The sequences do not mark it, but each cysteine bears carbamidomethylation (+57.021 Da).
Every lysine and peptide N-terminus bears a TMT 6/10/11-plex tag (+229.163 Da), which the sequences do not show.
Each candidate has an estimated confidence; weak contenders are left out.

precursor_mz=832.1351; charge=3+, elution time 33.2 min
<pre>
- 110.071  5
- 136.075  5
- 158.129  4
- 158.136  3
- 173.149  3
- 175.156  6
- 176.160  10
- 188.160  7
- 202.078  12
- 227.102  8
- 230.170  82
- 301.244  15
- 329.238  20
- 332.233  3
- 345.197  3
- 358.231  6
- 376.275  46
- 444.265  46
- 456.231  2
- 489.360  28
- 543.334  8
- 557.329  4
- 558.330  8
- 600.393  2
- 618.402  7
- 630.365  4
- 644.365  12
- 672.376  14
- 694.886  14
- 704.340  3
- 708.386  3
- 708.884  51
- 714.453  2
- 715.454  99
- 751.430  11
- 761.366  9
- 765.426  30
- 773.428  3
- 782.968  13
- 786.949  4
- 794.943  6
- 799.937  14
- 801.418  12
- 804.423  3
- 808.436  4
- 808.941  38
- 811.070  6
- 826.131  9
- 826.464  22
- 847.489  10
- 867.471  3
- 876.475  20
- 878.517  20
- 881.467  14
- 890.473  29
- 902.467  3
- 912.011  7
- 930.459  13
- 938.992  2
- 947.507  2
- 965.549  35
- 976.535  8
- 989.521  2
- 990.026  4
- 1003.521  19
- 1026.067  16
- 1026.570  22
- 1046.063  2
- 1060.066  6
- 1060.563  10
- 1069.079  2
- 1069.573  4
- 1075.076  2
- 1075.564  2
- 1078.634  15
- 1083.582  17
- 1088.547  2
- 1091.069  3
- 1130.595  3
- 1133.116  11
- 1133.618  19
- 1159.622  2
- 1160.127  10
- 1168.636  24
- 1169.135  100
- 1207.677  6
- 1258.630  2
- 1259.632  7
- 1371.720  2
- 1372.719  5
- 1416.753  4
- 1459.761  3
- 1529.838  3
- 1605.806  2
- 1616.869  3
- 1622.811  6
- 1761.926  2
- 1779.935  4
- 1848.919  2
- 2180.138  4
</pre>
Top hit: VDVEEEKEISYPEIK 99%
PTMs: only the fixed ones
Calculated monoisotopic mass: 2493.3823 Da
Mass error: +0.5 ppm
Intensity explained: 69%
Cleavages seen: 14 of 14
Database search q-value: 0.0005
Protein: Ribosome maturation factor RimP (rimP, A0A411DR22)
Location: 133-147
Order taken from the database: none
Labelled peaks:
m/z 715.45: y4
m/z 230.17: whole tag
m/z 708.88: b8++
m/z 444.27: b2
m/z 376.28: y1
m/z 808.94: b10++
m/z 965.55: y6
m/z 765.43: b9++
m/z 890.47: b11++
m/z 489.36: y2
m/z 1026.57: y13++ M+1
m/z 826.46: precursor-NH3+++
m/z 878.52: y5
m/z 329.24: b1
m/z 1003.52: b13++
m/z 1083.58: y14++
m/z 1026.07: y13++
m/z 1078.63: y7
m/z 301.24: a1
m/z 799.94: b10-H2O++
m/z 881.47: b11-H2O++
m/z 672.38: b4
m/z 782.97: y9++
m/z 930.46: b6
m/z 801.42: b5
m/z 644.37: b7++
m/z 1060.56: b14++ M+1
m/z 847.49: y10++
m/z 826.13: precursor-H2O+++
m/z 543.33: b3
m/z 227.10: PE internal
m/z 976.54: y12++
m/z 912.01: y11++
m/z 618.40: y3
m/z 1207.68: y8
m/z 1060.07: b14++
m/z 358.23: y4++
m/z 136.08: immonium Y
m/z 1779.94: b11
m/z 1416.75: b8
m/z 1529.84: b9
m/z 902.47: a6
m/z 773.43: a5
m/z 1616.87: b10
m/z 938.99: b12++
m/z 1075.08: y14-NH3++
m/z 600.39: y3-H2O
m/z 1761.93: b11-H2O

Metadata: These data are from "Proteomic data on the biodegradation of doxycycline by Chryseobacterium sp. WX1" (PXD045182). The sample under study is from Chryseobacterium sp. P567. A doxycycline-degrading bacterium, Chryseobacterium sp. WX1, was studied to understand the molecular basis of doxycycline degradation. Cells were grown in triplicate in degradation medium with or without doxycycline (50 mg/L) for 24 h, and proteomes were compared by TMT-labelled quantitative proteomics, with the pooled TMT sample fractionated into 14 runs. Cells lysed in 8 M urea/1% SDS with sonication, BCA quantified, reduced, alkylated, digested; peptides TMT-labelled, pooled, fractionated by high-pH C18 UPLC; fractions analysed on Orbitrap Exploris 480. Sample conditions: strain: WX1; material: cells; time: 24 h; medium: doxycycline degradation medium. The protease here was trypsin. Peptides were fragmented with HCD and the spectra were recorded on Orbitrap Exploris 480.